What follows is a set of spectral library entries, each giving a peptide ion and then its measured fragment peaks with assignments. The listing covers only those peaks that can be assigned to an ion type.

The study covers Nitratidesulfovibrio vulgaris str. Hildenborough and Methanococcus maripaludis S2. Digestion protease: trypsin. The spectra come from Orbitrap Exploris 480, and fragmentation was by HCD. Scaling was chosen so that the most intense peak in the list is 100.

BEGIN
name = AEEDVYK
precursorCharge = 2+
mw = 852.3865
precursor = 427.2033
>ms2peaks
- 102.055	36 = imm E
- 129.103	30 = y1-H2O
- 130.087	9 = y1-NH3
- 136.076	48 = imm Y
- 147.114	25 = y1
- 173.093	100 = a2
- 201.088	41 = b2
- 235.146	10 = internal-VY-CO
- 245.078	12 = internal-ED
- 263.140	4 = internal-VY
- 292.168	8 = y2-H2O
- 310.177	58 = y2
- 326.137	5 = internal-EDV-H2O
- 344.147	22 = internal-EDV
- 356.112	9 = internal-EED-H2O
- 374.122	7 = internal-EED
- 409.246	19 = y3
- 473.193	5 = internal-EEDV
- 524.273	23 = y4
- 635.305	21 = y5-H2O
- 653.317	95 = y5
- 764.352	21 = y6-H2O
- 782.362	38 = y6
END
Confidence: 99%

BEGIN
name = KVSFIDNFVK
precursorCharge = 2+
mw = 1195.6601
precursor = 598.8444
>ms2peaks
- 101.108	6 = a1
- 120.081	37 = imm F
- 129.103	100 = y1-H2O
- 130.087	7 = y1-NH3
- 147.113	14 = y1
- 200.177	3 = a2
- 210.160	5 = b2-H2O
- 211.146	5 = b2-NH3
- 228.172	10 = b2
- 246.182	7 = y2
- 377.147	3 = internal-DNF
- 393.252	6 = y3
- 507.295	12 = y4
- 575.352	3 = b5
- 589.834	4 = parent-H2O++
- 590.327	10 = parent-NH3++
- 622.324	10 = y5
- 690.385	5 = b6
- 735.405	11 = y6
- 787.405	3 = b7-NH3
- 804.430	11 = b7
- 882.478	12 = y7
- 934.477	3 = b8-NH3
- 951.499	15 = b8
- 969.508	86 = y8
- 1050.567	6 = b9
- 1068.579	28 = y9
END
Confidence: 99%

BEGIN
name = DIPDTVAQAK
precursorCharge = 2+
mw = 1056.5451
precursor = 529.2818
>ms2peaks
- 129.102	6 = y1-H2O
- 130.086	2 = y1-NH3
- 147.113	7 = y1
- 185.093	8 = internal-PD-CO
- 201.124	62 = a2
- 213.087	15 = internal-PD
- 218.150	4 = y2
- 229.119	8 = b2
- 296.126	2 = internal-PDT-H2O
- 314.135	7 = internal-PDT
- 328.197	1 = y3-H2O
- 329.183	2 = y3-NH3
- 346.208	4 = y3
- 400.221	1 = y4-NH3
- 406.220	18 = y8-H2O++
- 413.204	4 = internal-PDTV
- 415.225	100 = y8++
- 417.246	16 = y4
- 484.242	3 = internal-PDTVA
- 516.316	8 = y5
- 520.277	1 = parent-H2O++
- 612.299	5 = internal-PDTVAQ
- 617.363	31 = y6
- 714.378	4 = y7-H2O
- 732.390	36 = y7
- 811.430	1 = y8-H2O
- 829.443	51 = y8
END
Confidence: 99%

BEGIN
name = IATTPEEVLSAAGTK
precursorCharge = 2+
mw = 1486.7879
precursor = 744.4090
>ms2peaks
- 102.055	4 = imm E
- 129.103	27 = y1-H2O
- 130.087	7 = y1-NH3
- 147.113	11 = y1
- 157.134	10 = a2
- 185.093	14 = internal-TT-H2O
- 185.129	22 = b2
- 199.108	4 = internal-TP
- 203.103	3 = internal-TT
- 227.103	5 = internal-PE
- 268.166	11 = b3-H2O
- 286.178	8 = b3
- 305.183	4 = y3
- 356.147	4 = internal-PEE
- 369.215	20 = b4-H2O
- 447.258	5 = y5
- 455.218	5 = internal-PEEV
- 534.291	12 = y6
- 551.295	54 = y11++
- 592.812	5 = y12-H2O++
- 601.820	9 = y12++
- 647.374	11 = y7
- 735.393	10 = parent-H2O++
- 746.445	8 = y8
- 875.483	12 = y9
- 1004.520	10 = y10
- 1083.567	7 = y11-H2O
- 1101.582	100 = y11
- 1202.628	10 = y12
- 1303.665	11 = y13
- 1374.717	4 = y14
END
Confidence: 90%

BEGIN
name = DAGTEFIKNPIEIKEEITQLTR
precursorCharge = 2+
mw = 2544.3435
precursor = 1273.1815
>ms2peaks
- 175.119	14 = y1
- 343.197	12 = internal-ITQ
- 603.244	17 = b6-H2O
- 621.253	40 = b6
- 716.329	12 = b7-H2O
- 734.338	29 = b7
- 842.464	11 = y14++
- 906.512	26 = y15++
- 958.465	16 = b9-H2O
- 959.449	13 = b9-NH3
- 976.478	62 = b9
- 989.534	14 = y8
- 1036.591	21 = y17++
- 1117.626	18 = y9
- 1215.659	49 = y21++
- 1230.709	15 = y10
- 1264.193	51 = parent-H2O++
- 1264.671	100 = parent-NH3++
- 1359.753	16 = y11
- 1569.889	81 = y13
- 1683.936	49 = y14
- 1812.014	17 = y15
END
Confidence: 99%

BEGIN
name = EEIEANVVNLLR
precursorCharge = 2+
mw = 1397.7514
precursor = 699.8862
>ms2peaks
- 102.055	12 = a1
- 175.119	14 = y1
- 201.088	3 = internal-EA
- 215.140	11 = internal-EI-CO
- 231.096	22 = a2
- 241.082	19 = b2-H2O
- 243.134	22 = internal-EI
- 259.093	66 = b2
- 288.204	8 = y2
- 297.120	3 = internal-EAN-H2O
- 314.172	5 = internal-IEA
- 315.131	4 = internal-EAN
- 354.167	23 = b3-H2O
- 372.177	12 = b3
- 401.286	6 = y3
- 483.210	10 = b4-H2O
- 501.218	5 = b4
- 515.331	32 = y4
- 554.245	5 = b5-H2O
- 614.401	71 = y5
- 713.468	34 = y6
- 767.355	7 = b7-H2O
- 785.376	4 = b7
- 810.484	5 = y7-NH3
- 827.513	75 = y7
- 881.523	6 = y8-NH3
- 898.550	95 = y8
- 1009.582	9 = y9-H2O
- 1010.566	11 = y9-NH3
- 1027.592	100 = y9
- 1140.677	33 = y10
END
Confidence: 99%